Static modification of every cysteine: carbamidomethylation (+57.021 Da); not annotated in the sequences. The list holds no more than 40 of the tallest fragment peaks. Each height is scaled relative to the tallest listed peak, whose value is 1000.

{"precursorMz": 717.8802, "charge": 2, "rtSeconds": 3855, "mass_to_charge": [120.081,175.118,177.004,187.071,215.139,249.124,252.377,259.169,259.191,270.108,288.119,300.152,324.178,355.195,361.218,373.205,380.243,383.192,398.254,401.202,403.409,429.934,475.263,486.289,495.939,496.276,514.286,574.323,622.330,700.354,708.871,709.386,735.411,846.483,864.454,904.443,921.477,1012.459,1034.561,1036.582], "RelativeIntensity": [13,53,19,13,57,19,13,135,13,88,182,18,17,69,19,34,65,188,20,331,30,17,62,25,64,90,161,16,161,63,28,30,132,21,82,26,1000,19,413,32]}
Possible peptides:
1. ADTLIGEIFNSVR 99%
Elemental formula: C63H103N17O21
Error: -3.9 ppm
Share of listed intensity explained: 85%
Protein match: Very large A-kinase anchor protein (CRYBG3, Q68DQ2)
Residues: 1200-1212
Protein's organism: Homo sapiens
Neutral mass: 1433.746 Da
Order taken from the database: A1-D2, S11-V12
Interpreted peaks: y8+ (921.477) | y9+ (1034.561) | b4+ (401.202) | b4-H2O+ (383.192) | b3+ (288.119) | y5+ (622.330) | b5+ (514.286) | y6+ (735.411) | b5-H2O+ (496.276) | b3-H2O+ (270.108) | y7+ (864.454) | b7+ (700.354) | y4+ (475.263) | internal TL (215.139) | y1+ (175.118) | a4+ (373.205) | precursor-H2O++ (708.871) | y8-NH3+ (904.443) | a5+ (486.289) | y3+ (361.218) | internal IGE (300.152) | y10++ (574.323) | b2+ (187.071) | Imm-F (120.081)

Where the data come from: The specimen is from Homo sapiens. enzyme=trypsin. The fragments were produced by HCD.